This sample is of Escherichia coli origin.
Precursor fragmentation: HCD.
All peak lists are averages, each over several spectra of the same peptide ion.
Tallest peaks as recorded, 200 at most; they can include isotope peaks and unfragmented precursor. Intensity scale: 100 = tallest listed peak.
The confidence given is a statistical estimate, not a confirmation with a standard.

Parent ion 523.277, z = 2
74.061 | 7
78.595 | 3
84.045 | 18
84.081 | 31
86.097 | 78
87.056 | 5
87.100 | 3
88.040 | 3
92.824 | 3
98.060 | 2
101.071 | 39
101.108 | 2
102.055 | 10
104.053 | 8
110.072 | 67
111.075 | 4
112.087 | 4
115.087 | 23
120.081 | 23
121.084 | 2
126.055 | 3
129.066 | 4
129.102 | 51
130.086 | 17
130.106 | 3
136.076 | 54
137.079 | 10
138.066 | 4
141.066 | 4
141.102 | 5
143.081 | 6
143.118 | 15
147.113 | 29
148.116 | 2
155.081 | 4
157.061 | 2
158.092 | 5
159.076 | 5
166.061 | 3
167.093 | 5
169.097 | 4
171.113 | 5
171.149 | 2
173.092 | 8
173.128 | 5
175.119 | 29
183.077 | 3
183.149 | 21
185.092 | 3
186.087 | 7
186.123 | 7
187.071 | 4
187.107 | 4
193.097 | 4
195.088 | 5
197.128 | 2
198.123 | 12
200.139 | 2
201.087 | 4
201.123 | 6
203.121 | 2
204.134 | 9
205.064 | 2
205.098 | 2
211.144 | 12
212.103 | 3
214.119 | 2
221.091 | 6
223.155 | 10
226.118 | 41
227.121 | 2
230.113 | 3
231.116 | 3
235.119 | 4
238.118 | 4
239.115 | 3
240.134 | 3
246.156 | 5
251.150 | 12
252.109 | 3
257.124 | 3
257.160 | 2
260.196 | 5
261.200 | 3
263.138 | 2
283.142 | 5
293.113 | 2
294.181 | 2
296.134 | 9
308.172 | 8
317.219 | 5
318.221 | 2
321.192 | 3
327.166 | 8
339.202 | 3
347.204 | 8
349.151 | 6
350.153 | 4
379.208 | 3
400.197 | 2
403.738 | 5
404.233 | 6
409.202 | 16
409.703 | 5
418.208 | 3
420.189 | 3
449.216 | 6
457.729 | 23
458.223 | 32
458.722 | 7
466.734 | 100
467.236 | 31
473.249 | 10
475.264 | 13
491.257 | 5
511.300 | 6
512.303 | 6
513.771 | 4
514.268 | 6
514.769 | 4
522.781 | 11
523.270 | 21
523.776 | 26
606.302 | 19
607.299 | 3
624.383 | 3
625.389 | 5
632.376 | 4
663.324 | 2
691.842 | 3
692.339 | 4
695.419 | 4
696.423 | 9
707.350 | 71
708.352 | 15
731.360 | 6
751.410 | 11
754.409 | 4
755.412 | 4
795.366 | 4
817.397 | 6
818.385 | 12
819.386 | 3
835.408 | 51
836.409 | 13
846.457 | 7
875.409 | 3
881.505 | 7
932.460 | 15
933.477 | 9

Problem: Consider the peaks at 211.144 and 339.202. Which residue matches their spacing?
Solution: They sit 128.058 apart, and that matches glutamine (Q) (residue mass 128.059).

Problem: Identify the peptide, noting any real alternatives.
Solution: LPQTMQTAR (prob. 99%)

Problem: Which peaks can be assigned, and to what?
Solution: 466.734 (y(8) 2+), 86.097 (immonium L/I), 707.350 (y(6)), 835.408 (y(7)), 226.118 (internal PQ), 101.071 (immonium Q), 467.236 (y(8) 2+ isotope), 175.119 (y(1)), 523.776 (prec 2+ isotope), 457.729 (y(8)-H2O 2+), 183.149 (a(2)), 523.270 (prec 2+), 606.302 (y(5)), 84.045 (immonium Q-NH3), 409.202 (y(7)-H2O 2+), 708.352 (y(6) isotope), 932.460 (y(8)), 836.409 (y(7) isotope), 475.264 (y(4)), 818.385 (y(7)-NH3), 198.123 (internal PQ-CO), 211.144 (b(2)), 933.477 (y(8) isotope), 347.204 (y(3)), 327.166 (internal PQT), 173.092 (internal TA), 104.053 (immonium M), 74.061 (immonium T), 817.397 (y(7)-H2O), 514.268 (prec-H2O 2+), 246.156 (y(2)), 158.092 (y(1)-NH3), 409.703 (y(7)-H2O 2+ isotope), 514.769 (prec-H2O 2+ isotope), 155.081 (internal TA-H2O), 112.087 (immonium R-NH3), 607.299 (y(5) isotope), 87.100 (immonium L/I isotope), 212.103 (internal QT-H2O), 819.386 (y(7)-NH3 isotope), 418.208 (y(7) 2+), 339.202 (b(3)), 321.192 (b(3)-H2O), 230.113 (internal QT), 227.121 (internal PQ isotope)

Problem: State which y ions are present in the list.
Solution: y1, y2, y3, y4, y5, y6, y7 and y8.

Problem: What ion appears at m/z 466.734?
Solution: The peak at m/z 466.734 is y(8) 2+: the last 8 residues (PQTMQTAR), charge 2+.

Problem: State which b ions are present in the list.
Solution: b2 and b3.

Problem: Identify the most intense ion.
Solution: The peak at m/z 466.734 is assigned to y(8) 2+, which represents the last 8 residues (PQTMQTAR), charge 2+.